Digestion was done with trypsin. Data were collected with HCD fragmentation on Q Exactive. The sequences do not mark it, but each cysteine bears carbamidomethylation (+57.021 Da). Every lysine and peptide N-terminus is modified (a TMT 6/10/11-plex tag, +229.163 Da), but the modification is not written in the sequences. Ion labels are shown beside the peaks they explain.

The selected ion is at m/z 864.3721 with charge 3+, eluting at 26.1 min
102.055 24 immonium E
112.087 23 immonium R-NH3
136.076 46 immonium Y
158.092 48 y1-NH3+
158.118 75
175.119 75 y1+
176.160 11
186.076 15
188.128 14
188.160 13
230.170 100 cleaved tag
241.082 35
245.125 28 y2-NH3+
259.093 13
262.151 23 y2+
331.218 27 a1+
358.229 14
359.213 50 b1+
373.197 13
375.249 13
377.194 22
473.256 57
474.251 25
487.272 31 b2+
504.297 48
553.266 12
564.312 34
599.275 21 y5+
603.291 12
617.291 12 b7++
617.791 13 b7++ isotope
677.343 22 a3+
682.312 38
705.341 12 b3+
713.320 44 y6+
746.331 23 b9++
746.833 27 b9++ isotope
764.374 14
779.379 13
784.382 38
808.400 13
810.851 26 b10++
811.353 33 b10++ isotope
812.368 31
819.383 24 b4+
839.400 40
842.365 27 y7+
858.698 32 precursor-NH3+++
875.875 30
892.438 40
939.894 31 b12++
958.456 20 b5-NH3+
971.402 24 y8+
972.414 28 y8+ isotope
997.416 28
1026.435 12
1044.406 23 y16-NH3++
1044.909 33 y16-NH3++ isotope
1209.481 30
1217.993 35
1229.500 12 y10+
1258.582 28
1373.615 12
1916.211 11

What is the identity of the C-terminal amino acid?
Arginine, i.e. R.

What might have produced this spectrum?
EQW(diox)NREEEEEEENSYSSR, probability 90%

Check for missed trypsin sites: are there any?
After R5; 1 in total.